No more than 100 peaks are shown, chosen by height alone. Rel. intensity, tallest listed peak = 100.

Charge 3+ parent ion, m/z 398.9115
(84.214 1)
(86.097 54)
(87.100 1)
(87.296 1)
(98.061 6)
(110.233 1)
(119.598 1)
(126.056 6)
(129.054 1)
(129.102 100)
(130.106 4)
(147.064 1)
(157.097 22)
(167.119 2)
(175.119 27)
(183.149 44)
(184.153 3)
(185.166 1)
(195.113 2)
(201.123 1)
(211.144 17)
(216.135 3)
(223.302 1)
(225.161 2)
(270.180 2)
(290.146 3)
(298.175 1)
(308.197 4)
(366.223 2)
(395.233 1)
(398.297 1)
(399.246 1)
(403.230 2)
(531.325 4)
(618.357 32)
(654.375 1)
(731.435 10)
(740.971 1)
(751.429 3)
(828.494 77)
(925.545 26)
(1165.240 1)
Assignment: GVLPPISKLDR
Confidence: near certain, 99%
Not ruled out: -
Molecular formula: C54H95N15O15
Monoisotopic mass: 1193.7132 Da
Bond coverage: 9 of 10
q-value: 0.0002
Neutral mass: 1193.713 Da
Order not fixed by the main ion series: G1-V2
Matched peaks:
86.097,immonium L/I
87.100,immonium L/I isotope
129.102,a(2)+
130.106,a(2)+ isotope
157.097,b(2)+
167.119,internal PP-CO
175.119,y(1)+
183.149,internal LP-CO
184.153,internal LP-CO isotope
195.113,internal PP
201.123,internal IS
211.144,internal LP
216.135,internal SK
270.180,b(3)+
290.146,y(2)+
298.175,internal PIS
308.197,internal LPP
366.223,y(6)++
403.230,y(3)+
531.325,y(4)+
618.357,y(5)+
731.435,y(6)+
828.494,y(7)+
925.545,y(8)+

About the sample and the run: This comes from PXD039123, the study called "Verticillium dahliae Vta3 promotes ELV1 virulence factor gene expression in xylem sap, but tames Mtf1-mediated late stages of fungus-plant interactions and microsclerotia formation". Origin (species): Verticillium dahliae JR2. Recorded for this sample: strain: JR2; material: mycelium; medium: potato dextrose medium; time: 5 days growth; extract: GFP-Trap pull-down eluate. The peptides result from digestion with trypsin. The instrument used was Q Exactive HF. Peaks come from MaxQuant's processed lists, in which most multiply charged fragments are given as 1+.